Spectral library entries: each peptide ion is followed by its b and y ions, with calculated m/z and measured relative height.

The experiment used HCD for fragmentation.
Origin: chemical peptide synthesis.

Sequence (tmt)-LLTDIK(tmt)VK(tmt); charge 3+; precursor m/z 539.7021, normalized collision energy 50
343.254 87 b1+
376.276 65 y1+
416.805 4 y3++
456.338 35 b2+
473.347 13 y4++
475.344 40 y2+
530.860 2 y5++
557.386 12 b3+
571.881 2 b6++
581.384 3 y6++
637.926 3 y7++
672.413 100 b4+
785.497 14 b5+
832.602 4 y3+
945.686 1 y4+
1060.713 2 y5+

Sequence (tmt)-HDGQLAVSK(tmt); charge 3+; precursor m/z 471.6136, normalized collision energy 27
232.158 1 y2++
270.142 1 b3++
281.692 6 y3++
334.172 75 b4++
367.229 3 b1+
376.276 19 y1+
390.714 88 b5++
426.232 75 b6++
463.308 100 y2+
475.766 7 b7++
482.256 2 b2+
519.282 3 b8++
539.278 5 b3+
562.376 71 y3+
633.413 38 y4+
667.336 37 b4+
746.497 6 y5+
780.420 10 b5+
851.457 15 b6+

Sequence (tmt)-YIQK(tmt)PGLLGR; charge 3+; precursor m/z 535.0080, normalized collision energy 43
175.119 64 y1+
232.140 15 y2+
345.224 11 y3+
393.234 80 b1+
458.309 7 y4+
485.324 9 y7++
496.321 62 b4++
506.318 39 b2+
515.330 14 y5+
544.847 3 b5++
549.353 21 y8++
573.358 67 b6++
605.895 32 y9++
612.383 100 y6+
629.900 32 b7++
634.376 37 b3+
686.442 9 b8++
714.953 16 b9++
969.641 7 y7+
991.634 4 b4+
1097.699 5 y8+

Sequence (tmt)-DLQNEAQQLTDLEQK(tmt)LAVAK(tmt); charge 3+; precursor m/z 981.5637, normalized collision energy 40
345.197 100 b1+
376.276 36 y1+
447.313 28 y2+
458.281 17 b2+
544.384 6 y6++
546.381 18 y3+
586.340 12 b3+
608.413 8 y7++
617.418 25 y4+
672.934 4 y8++
700.383 11 b4+
729.476 18 y9++
730.502 18 y5+
786.990 3 y10++
829.425 24 b5+
837.514 6 y11++
894.056 2 y12++
900.462 16 b6+
1028.521 17 b7+
1057.633 8 y15++
1087.760 6 y6+
1107.094 7 b15++
1156.580 15 b8+
1163.636 4 b16++
1199.155 6 b17++
1215.819 7 y7+
1269.664 5 b9+
1299.747 5 y19++
1344.861 4 y8+
1485.738 5 b11+

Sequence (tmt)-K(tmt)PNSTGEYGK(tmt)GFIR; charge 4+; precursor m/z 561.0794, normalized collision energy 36
175.119 47 y1+
288.203 4 y2+
294.218 62 b1++
342.744 2 b2++
399.766 11 b3++
443.282 5 b4++
453.790 3 y6++
492.293 3 y4+
493.805 12 b5++
522.316 9 b6++
535.321 32 y7++
552.297 10 y13+++
584.008 10 b10+++
586.837 34 b7++
587.428 16 b1+
599.843 3 y8++
603.015 32 b11+++
628.353 18 y9++
652.038 47 b12+++
668.369 6 b8++
678.877 11 y10++
689.733 40 b13+++
722.393 17 y11++
779.415 15 y12++
827.941 100 y13++
977.554 2 b12++
1069.636 2 y7+
1255.700 3 y9+

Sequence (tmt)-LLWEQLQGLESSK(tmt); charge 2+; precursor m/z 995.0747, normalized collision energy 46
343.254 100 b1+
376.276 15 y1+
456.338 62 b2+
463.308 12 y2+
550.340 16 y3+
642.418 18 b3+
679.382 7 y4+
771.460 23 b4+
792.466 3 y5+
849.488 8 y6+
899.519 14 b5+
977.547 2 y7+
1012.603 3 b6+
1090.631 1 y8+
1140.661 1 b7+

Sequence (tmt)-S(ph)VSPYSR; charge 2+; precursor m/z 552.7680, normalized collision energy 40
175.119 100 y1+
261.637 2 y4++
262.151 15 y2+
305.153 1 y5++
397.169 29 b1+
425.214 4 y3+
496.237 2 b2+
522.267 65 y4+
583.269 12 b3+
609.299 33 y5+
680.322 1 b4+
708.367 26 y6+
843.385 5 b5+

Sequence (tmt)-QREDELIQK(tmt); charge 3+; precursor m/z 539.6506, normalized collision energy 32
252.671 3 y2++
257.669 2 b2++
309.213 4 y3++
322.190 4 b3++
358.229 1 b1+
376.276 23 y1+
379.703 100 b4++
444.225 40 b5++
500.767 27 b6++
504.334 56 y2+
557.309 27 b7++
617.418 22 y3+
621.338 12 b8++
758.399 3 b4+
859.545 29 y5+
887.442 4 b5+
974.572 2 y6+
1000.526 8 b6+
1113.610 4 b7+
1241.669 2 b8+

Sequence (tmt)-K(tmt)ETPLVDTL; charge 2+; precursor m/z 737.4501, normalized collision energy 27
233.150 5 y2+
348.177 1 y3+
514.331 23 b5++
563.865 49 b6++
621.379 100 b7++
657.382 7 y6+
671.903 51 b8++
716.471 4 b2+
758.429 2 y7+
817.518 6 b3+
1027.655 2 b5+
1126.724 2 b6+
1241.751 2 b7+

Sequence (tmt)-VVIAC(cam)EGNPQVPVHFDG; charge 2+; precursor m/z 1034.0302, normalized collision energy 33
329.239 27 b1+
338.135 4 y3+
428.307 35 b2+
475.194 56 y4+
541.391 35 b3+
574.262 4 y5+
612.428 32 b4+
671.315 56 y6+
770.383 7 y7+
772.459 19 b5+
865.466 9 b14++
901.501 21 b6+
939.001 1 b15++
958.523 20 b7+
995.495 10 y9+
996.514 6 b16++
1072.566 100 b8+
1169.619 3 b9+
1297.677 33 b10+
1396.746 24 b11+
1526.669 2 y14+
1592.867 2 b13+

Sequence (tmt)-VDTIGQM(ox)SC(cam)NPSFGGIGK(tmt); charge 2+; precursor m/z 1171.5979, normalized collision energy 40
329.239 29 b1+
376.276 25 y1+
433.297 65 y2+
444.266 100 b2+
545.313 67 b3+
603.403 22 y4+
658.397 35 b4+
660.424 44 y5+
715.419 28 b5+
807.493 24 y6+
843.477 34 b6+
894.525 9 y7+
991.577 58 y8+
1105.620 9 y9+
1265.651 6 y10+
1351.618 2 b10+
1352.683 6 y11+

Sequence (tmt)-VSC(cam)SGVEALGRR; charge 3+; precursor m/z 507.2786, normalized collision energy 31
175.119 89 y1+
194.624 3 y3++
251.166 7 y4++
286.685 59 y5++
329.239 14 b1+
331.220 13 y2+
351.206 14 y6++
388.242 20 y3+
400.741 6 y7++
416.271 8 b2+
429.251 4 y8++
472.767 6 y9++
552.783 4 y10++
572.363 17 y5+
576.301 12 b3+
596.299 29 y11++
663.333 14 b4+
673.358 42 b11++
701.405 21 y6+
720.355 100 b5+
819.423 32 b6+
948.466 31 b7+
1019.503 12 b8+
1191.590 4 y11+